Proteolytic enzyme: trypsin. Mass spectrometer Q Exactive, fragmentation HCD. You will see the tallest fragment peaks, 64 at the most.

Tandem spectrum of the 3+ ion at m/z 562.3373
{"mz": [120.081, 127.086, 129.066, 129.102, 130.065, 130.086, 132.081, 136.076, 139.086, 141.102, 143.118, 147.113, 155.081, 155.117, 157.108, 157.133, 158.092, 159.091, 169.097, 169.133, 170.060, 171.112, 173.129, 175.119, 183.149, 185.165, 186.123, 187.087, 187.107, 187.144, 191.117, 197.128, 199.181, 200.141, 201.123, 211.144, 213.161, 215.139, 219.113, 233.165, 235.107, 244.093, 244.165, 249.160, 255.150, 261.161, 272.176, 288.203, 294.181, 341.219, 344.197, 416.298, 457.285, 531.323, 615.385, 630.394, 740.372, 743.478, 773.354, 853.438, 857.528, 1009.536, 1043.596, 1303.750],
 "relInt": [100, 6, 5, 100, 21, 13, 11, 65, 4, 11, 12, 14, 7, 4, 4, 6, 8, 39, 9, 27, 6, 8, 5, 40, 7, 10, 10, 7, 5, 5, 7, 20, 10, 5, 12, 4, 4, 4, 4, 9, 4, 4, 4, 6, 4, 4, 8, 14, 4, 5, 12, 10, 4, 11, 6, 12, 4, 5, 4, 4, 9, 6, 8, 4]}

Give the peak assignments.
120.08 imm F; 175.12 y1+; 159.09 imm W; 344.20 int PVF; 630.39 y5+; 531.32 y4+; 416.30 y3+; 186.12 b2+; 857.53 y7+; 169.10 b2-NH3+; 1043.60 y8+; 158.09 y1-NH3+; 200.14 y3-NH3++; 743.48 y6+; 1303.75 y10+; 157.11 y1-H2O+

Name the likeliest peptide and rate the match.
GKPVFLWNLVDLKR - near certain, 98%

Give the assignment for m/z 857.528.
Ion: y7+. m/z: 857.528. Corresponds to the last 7 residues (NLVDLKR), charge 1+.